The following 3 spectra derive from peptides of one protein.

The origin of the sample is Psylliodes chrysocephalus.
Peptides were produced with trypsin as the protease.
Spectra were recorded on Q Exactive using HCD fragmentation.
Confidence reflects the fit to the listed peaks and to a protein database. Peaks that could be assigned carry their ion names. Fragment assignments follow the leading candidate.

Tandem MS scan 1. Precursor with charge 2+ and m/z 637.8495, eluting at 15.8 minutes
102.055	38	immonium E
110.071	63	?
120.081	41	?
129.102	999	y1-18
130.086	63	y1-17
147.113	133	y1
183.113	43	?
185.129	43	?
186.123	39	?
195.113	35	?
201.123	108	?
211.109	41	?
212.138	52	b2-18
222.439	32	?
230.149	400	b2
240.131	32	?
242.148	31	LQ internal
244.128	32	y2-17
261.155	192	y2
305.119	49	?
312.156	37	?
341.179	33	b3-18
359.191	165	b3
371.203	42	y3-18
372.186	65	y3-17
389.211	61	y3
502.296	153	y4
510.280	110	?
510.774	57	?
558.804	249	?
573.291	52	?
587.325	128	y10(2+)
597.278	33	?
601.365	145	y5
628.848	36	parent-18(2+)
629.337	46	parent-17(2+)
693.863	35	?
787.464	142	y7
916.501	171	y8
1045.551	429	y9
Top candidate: TKEESVVLQNK (secure)

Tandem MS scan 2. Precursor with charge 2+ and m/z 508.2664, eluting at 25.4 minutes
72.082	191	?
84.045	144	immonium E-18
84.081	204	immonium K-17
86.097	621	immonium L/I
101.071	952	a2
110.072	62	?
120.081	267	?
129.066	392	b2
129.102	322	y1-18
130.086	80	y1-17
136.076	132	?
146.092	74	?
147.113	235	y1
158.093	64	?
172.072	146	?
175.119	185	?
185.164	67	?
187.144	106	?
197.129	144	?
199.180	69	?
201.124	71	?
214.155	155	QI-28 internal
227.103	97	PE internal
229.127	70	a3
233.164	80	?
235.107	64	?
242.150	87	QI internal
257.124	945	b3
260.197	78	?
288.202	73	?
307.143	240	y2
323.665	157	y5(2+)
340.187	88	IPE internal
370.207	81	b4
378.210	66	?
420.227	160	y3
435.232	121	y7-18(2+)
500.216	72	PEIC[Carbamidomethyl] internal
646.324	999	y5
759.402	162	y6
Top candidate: GAQIPEIC[Carbamidomethyl]K (secure)

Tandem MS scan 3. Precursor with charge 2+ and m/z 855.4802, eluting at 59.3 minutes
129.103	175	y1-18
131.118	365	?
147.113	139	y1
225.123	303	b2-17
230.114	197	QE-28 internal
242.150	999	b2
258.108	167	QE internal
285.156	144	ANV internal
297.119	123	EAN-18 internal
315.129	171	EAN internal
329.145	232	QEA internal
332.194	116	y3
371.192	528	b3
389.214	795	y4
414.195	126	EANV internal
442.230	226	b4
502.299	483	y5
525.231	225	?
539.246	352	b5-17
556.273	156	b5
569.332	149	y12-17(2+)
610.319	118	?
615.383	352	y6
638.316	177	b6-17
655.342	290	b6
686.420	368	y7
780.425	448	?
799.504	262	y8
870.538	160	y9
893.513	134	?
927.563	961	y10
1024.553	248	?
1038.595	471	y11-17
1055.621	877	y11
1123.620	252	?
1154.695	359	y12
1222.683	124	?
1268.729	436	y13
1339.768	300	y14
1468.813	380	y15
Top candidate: LQEANVQGALALIGNAK (secure)

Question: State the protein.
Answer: Laminin subunit beta-1 (PSYICH_LOCUS4601, A0A9P0CS25).